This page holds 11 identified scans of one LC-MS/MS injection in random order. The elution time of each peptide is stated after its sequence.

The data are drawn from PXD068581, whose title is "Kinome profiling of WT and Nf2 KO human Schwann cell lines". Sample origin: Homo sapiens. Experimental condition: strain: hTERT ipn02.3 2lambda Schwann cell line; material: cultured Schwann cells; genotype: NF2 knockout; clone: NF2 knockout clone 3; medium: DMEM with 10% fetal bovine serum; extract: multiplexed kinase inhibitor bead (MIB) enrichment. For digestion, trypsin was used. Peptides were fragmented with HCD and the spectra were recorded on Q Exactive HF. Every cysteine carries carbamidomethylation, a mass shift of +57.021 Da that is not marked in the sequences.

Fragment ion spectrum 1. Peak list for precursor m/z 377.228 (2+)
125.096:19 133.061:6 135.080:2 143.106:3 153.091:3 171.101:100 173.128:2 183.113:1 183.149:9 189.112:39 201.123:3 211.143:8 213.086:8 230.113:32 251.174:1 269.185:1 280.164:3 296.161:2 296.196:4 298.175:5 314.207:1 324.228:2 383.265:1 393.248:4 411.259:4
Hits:
#1 ISLPLPN: 0.95
Fragment assignments: 133.06 y1, 173.13 a2, 183.11 b2-H2O, 201.12 b2, 213.09 y2-NH3, 230.11 y2, 280.16 internal-SLP-H2O, 296.20 b3-H2O, 298.18 internal-SLP, 314.21 b3, 324.23 internal-LPL, 383.27 a4, 393.25 b4-H2O, 411.26 b4
tR = 88.2 min

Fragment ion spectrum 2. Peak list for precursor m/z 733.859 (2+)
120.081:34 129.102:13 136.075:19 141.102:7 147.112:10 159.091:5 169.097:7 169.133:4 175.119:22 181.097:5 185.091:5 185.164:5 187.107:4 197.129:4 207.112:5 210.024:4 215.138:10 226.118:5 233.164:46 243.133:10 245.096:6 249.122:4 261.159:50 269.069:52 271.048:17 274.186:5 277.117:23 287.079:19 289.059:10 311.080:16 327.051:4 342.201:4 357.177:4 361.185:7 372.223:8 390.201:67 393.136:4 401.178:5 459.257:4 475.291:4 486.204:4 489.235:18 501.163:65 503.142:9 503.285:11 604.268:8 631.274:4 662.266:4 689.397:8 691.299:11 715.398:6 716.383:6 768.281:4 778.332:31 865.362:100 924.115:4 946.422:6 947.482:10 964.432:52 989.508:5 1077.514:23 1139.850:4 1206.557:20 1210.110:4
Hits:
#1 IFELVSSSDANER: 0.99
Fragment assignments: 120.08 Imm-F, 169.10 internal-VS-H2O, 175.12 y1, 187.11 internal-VS, 215.14 internal-EL-CO, 233.16 a2, 243.13 internal-EL, 249.12 internal-FE-CO, 261.16 b2, 277.12 internal-FE, 342.20 internal-ELV, 390.20 b3, 401.18 y3-NH3, 475.29 a4, 489.24 y4, 503.29 b4, 604.27 y5, 691.30 y6, 778.33 y7, 865.36 y8, 946.42 y9-H2O, 964.43 y9, 1077.51 y10, 1206.56 y11
tR = 68.6 min

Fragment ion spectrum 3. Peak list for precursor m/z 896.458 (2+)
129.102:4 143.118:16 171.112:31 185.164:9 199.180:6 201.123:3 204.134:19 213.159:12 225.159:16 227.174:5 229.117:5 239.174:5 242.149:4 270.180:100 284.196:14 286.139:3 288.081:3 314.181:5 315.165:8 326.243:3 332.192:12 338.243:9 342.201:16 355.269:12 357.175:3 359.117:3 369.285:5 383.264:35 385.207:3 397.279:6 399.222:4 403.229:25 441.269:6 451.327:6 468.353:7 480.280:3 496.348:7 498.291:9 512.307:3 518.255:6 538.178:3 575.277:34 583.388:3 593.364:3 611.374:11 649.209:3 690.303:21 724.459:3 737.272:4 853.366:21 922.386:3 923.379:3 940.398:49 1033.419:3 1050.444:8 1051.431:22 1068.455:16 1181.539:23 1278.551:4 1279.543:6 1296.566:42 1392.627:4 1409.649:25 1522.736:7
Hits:
#1 GLVLLDLQSYDGDAQGK: 0.99
Fragment assignments: 129.10 y1-H2O, 143.12 a2, 171.11 b2, 185.16 internal-LV-CO, 199.18 internal-LL-CO, 201.12 internal-LD-CO, 204.13 y2, 213.16 internal-LV, 227.17 internal-LL, 229.12 internal-LD, 242.15 internal-LQ, 270.18 b3, 288.08 internal-DGD, 314.18 y3-H2O, 315.17 y3-NH3, 326.24 internal-LVL, 332.19 y3, 342.20 internal-LLD, 355.27 a4, 357.18 internal-DLQ, 359.12 internal-DGDA, 383.26 b4, 403.23 y4, 441.27 internal-VLLD, 468.35 a5, 496.35 b5, 518.26 y5, 575.28 y6, 593.36 b6-H2O, 611.37 b6, 690.30 y7, 724.46 b7, 853.37 y8, 922.39 y9-H2O, 923.38 y9-NH3, 940.40 y9, 1050.44 y10-H2O, 1051.43 y10-NH3, 1068.46 y10, 1181.54 y11, 1278.55 y12-H2O, 1279.54 y12-NH3, 1296.57 y12, 1392.63 y13-NH3, 1409.65 y13, 1522.74 y14
tR = 103.6 min

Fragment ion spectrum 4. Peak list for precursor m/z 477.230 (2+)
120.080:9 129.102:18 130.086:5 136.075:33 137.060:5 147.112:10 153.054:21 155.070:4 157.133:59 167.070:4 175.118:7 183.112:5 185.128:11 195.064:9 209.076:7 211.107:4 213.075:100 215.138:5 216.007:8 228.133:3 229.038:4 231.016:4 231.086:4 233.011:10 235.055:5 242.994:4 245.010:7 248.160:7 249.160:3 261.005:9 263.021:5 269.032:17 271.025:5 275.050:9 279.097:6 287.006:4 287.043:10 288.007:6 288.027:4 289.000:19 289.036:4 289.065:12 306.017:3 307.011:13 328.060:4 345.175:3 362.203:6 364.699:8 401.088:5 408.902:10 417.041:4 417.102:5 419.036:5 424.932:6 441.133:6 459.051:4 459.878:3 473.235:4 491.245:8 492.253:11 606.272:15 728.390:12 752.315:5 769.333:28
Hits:
#1 ALYDENTK: 0.99
Fragment assignments: 129.10 y1-H2O, 130.09 y1-NH3, 136.08 Imm-Y, 147.11 y1, 157.13 a2, 185.13 b2, 248.16 y2, 345.18 y3-NH3, 362.20 y3, 473.24 y4-H2O, 491.25 y4, 606.27 y5, 769.33 y6
tR = 25.4 min

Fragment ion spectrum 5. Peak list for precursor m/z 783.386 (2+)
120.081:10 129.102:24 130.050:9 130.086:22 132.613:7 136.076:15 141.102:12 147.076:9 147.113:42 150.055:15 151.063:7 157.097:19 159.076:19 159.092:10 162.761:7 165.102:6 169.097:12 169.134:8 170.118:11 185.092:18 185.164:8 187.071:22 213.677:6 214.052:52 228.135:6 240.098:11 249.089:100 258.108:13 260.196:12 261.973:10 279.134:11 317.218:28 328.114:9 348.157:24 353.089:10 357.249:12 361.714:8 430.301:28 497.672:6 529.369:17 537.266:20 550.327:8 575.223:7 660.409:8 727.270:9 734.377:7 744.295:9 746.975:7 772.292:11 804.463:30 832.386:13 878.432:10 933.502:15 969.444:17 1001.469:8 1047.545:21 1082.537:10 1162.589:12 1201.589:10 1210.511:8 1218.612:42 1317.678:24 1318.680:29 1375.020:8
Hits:
#1 TM(ox)VGNNEGSMVLGLK: 0.99
Fragment assignments: 129.10 y1-H2O, 130.09 y1-NH3, 147.11 y1, 157.10 internal-VG, 159.08 internal-EG-CO, 185.09 b2-CH4SO, 187.07 internal-EG, 249.09 b2, 260.20 y2, 317.22 y3, 348.16 b3, 430.30 y4, 529.37 y5, 660.41 y6, 744.30 b7-H2O, 804.46 y8, 933.50 y9, 1047.55 y10, 1201.59 y12-NH3, 1218.61 y12, 1317.68 y13, 1318.68 y13 M+1
tR = 67.6 min

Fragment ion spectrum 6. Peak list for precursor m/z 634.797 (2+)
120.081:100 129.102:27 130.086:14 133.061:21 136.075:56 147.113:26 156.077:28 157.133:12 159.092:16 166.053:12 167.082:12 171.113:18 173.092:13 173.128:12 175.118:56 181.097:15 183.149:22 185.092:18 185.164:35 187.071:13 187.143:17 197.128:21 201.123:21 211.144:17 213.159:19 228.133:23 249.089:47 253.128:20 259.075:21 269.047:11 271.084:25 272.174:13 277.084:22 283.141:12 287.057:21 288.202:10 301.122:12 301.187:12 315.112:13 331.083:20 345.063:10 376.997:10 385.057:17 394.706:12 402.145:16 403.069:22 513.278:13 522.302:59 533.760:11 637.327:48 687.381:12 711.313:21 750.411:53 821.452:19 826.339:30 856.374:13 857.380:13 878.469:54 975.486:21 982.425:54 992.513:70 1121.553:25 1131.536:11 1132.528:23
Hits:
#1 M(ox)ENGALDSFLR: 0.99
Fragment assignments: 120.08 Imm-F, 175.12 y1, 249.09 a2, 259.08 b2-H2O, 277.08 b2, 288.20 y2, 522.30 y4, 637.33 y5, 750.41 y6, 821.45 y7, 878.47 y8, 975.49 y9-NH3, 992.51 y9, 1121.55 y10
tR = 76.4 min

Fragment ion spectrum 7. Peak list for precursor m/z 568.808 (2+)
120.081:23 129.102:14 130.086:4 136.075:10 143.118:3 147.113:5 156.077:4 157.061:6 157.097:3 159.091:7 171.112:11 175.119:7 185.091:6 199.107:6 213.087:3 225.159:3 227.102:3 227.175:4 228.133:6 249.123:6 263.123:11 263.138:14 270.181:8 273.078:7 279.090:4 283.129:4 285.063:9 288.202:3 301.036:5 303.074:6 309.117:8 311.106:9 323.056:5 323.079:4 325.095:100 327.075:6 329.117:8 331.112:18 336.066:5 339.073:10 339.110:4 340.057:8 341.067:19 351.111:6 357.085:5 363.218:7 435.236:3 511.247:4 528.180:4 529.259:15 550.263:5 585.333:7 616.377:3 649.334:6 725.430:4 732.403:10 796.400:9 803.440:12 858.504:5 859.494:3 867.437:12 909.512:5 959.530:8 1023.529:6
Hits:
#1 IGVAFVDM(ox)LR: 0.99
Fragment assignments: 120.08 Imm-F, 143.12 a2, 171.11 b2, 175.12 y1, 270.18 b3, 288.20 y2, 435.24 y3, 550.26 y4, 585.33 y5-CH4SO, 649.33 y5, 732.40 y6-CH4SO, 796.40 y6, 803.44 y7-CH4SO, 867.44 y7, 959.53 y9-CH4SO, 1023.53 y9
tR = 84.3 min

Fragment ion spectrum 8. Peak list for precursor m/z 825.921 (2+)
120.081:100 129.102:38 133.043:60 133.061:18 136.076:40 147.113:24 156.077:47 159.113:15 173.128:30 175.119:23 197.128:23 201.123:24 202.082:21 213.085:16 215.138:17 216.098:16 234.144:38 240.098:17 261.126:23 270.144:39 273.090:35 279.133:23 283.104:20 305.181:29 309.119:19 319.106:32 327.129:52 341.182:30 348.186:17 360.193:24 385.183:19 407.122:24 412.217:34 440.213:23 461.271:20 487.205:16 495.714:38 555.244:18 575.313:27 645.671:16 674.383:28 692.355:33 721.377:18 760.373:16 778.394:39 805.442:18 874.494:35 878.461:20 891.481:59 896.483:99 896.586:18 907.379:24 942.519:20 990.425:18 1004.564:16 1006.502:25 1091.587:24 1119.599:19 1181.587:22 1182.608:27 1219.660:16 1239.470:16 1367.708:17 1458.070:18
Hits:
#1 SACIQSLLGASESISK: 0.99
Fragment assignments: 129.10 y1-H2O, 133.04 Imm-C(cam), 147.11 y1, 234.14 y2, 319.11 b3, 721.38 y7, 760.37 b7, 778.39 y8, 891.48 y9, 1004.56 y10, 1091.59 y11, 1219.66 y12
tR = 86.3 min

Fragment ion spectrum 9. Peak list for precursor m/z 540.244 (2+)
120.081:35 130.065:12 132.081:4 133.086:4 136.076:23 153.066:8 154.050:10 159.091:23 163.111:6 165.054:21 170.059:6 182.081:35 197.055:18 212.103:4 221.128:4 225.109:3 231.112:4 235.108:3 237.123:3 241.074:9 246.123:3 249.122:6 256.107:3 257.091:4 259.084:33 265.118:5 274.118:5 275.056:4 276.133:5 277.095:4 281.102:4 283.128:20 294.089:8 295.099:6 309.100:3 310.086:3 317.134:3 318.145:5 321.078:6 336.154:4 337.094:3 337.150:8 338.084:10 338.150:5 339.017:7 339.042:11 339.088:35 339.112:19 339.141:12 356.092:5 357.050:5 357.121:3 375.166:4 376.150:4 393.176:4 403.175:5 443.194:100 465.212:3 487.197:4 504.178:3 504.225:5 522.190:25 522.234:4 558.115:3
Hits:
#1 WSFTFQTY: 0.95
Fragment assignments: 120.08 Imm-F, 136.08 Imm-Y, 159.09 Imm-W, 182.08 y1, 246.12 a2, 256.11 b2-H2O, 265.12 y2-H2O, 274.12 b2, 283.13 y2, 318.15 internal-SFT-H2O, 336.15 internal-SFT, 393.18 y3-H2O, 403.18 b3-H2O, 504.23 b4-H2O, 522.23 b4
tR = 115.0 min

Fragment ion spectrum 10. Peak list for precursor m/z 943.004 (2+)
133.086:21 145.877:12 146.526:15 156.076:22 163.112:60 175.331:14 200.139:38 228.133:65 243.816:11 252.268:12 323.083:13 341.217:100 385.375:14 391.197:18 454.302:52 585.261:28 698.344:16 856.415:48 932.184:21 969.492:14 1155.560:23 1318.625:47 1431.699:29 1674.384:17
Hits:
#1 NLLILYDAIGTLADSVGH: 0.99
Fragment assignments: 156.08 y1, 200.14 a2, 228.13 b2, 341.22 b3, 454.30 b4, 585.26 y6, 698.34 y7, 856.42 y9, 969.49 y10, 1155.56 y12, 1318.63 y13, 1431.70 y14
tR = 127.1 min

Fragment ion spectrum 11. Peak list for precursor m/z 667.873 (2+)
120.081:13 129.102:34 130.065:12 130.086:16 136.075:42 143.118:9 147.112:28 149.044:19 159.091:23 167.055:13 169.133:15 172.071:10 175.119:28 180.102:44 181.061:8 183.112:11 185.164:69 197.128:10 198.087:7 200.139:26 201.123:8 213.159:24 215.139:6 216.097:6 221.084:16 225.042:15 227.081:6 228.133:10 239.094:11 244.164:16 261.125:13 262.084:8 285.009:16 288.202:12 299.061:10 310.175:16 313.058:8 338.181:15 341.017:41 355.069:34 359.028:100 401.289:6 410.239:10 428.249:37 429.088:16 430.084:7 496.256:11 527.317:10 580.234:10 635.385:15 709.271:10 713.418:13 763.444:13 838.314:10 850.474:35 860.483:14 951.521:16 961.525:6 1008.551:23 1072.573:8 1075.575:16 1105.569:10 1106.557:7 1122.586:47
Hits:
#1 LVNGTSQSFIIR: 0.99
Fragment assignments: 120.08 Imm-F, 175.12 y1, 185.16 a2, 213.16 b2, 288.20 y2, 310.18 b3-NH3, 401.29 y3, 635.39 y5, 763.44 y6, 850.47 y7, 951.52 y8, 1008.55 y9, 1105.57 y10-NH3, 1122.59 y10
tR = 65.3 min